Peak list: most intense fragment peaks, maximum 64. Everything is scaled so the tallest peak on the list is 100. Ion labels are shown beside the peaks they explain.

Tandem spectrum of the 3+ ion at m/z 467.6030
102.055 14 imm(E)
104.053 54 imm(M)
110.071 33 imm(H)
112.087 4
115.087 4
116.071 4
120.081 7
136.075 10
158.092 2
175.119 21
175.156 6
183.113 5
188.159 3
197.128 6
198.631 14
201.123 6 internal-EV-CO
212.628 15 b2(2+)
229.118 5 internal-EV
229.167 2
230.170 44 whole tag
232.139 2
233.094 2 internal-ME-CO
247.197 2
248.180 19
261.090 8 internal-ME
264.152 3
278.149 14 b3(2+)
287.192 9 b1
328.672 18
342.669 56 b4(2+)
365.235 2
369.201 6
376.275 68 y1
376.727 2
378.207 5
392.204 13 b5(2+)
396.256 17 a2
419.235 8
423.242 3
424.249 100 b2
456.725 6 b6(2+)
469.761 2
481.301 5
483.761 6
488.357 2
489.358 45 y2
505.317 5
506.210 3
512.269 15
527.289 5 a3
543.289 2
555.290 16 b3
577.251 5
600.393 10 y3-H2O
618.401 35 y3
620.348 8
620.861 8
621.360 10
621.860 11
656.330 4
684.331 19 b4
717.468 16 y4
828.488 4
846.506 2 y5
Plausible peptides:
1) [TMT6plex]-GHMEVELK[TMT6plex], 99%
Modified residues: a TMT 6/10/11-plex tag on the N-terminus and a TMT 6/10/11-plex tag on K8; Calculated monoisotopic mass: 1399.7899 Da; Error: -2.0 ppm; Bonds covered: 7 of 7

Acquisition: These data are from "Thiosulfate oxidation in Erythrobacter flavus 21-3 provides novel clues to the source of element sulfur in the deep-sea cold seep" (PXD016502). Biological source: Qipengyuania flava. Sample details: strain: 21-3; genome: CP032228; material: cells; genotype: wild type; medium: 2216E marine broth in artificial seawater. The peptides come from proteins digested with trypsin. Instrument = Q Exactive Plus; fragmentation = HCD.